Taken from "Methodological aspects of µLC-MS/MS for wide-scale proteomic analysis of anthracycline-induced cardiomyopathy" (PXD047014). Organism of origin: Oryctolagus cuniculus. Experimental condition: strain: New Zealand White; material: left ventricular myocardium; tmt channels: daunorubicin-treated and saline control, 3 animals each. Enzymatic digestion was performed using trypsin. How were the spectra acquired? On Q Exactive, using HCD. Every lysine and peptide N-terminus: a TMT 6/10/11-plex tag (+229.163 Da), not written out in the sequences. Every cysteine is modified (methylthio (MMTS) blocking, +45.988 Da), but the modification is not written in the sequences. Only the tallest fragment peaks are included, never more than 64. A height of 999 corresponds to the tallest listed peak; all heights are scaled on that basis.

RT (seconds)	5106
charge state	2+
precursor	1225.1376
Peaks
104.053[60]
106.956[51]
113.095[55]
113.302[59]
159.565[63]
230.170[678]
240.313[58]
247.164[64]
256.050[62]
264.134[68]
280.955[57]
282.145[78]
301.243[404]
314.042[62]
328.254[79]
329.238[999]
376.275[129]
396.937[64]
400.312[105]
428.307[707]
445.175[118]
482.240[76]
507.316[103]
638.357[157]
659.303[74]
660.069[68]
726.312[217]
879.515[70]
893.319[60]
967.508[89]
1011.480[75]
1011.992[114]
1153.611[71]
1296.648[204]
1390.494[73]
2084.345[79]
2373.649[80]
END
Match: VVPPSPMTDPTMLTDMMK
ID confidence: 90%
Other possibilities: none found
Chemical formula: C101[13C]8H183N21[15N]2O31S4; Calculated mass: 2448.2542 Da; Mass error: +2.6 ppm; Explained intensity: 73%; Bonds covered: 7 of 17; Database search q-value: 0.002; Source protein: ER membrane protein complex subunit 3 (G1SLJ9); Observed mass: 2448.261 Da; Residues whose order the peaks leave open: P3-D9, P10-M12, L13-D15
Fragment matches:
Imm-M 104.053
intact tag 230.170
int(PPS-H2O) 264.134
int(PPS) 282.145
a1 301.243
b1 329.238
y1 376.275
a2 400.312
b2 428.307
int(PMTD) 445.175
y2 507.316
y3 638.357
int(PTMLTD) 659.303
y6 967.508
y16²⁺ 1011.480
b9 1153.611
y9 1296.648